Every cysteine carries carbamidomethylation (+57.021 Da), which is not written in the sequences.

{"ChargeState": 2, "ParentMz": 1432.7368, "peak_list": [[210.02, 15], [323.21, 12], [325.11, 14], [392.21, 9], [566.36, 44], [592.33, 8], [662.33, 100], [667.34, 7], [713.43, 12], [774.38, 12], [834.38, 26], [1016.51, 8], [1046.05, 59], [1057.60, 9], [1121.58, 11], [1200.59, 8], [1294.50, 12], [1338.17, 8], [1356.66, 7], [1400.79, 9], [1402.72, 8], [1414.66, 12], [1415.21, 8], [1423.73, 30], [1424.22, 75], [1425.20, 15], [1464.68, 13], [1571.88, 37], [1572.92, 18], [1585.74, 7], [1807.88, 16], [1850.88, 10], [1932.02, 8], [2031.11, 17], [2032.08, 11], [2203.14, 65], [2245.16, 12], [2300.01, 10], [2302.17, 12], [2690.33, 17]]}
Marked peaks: 662.33 (y5), 1424.22 (precursor-NH3(2+)), 2203.14 (b20), 1046.05 (y18(2+)), 1423.73 (precursor-H2O(2+)), 834.38 (y7), 2031.11 (b18), 2690.33 (b24), 1807.88 (y16), 1464.68 (y13), 774.38 (b7), 1057.60 (b9), 1400.79 (b12), 1200.59 (y21-NH3(2+))
Peptide candidates:
#1 KVGYNPDK(me3)IPFVPISGFEGDNMIER, probability 40%

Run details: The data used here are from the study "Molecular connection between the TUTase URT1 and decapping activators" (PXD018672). The material is from Arabidopsis thaliana. The digestion used trypsin.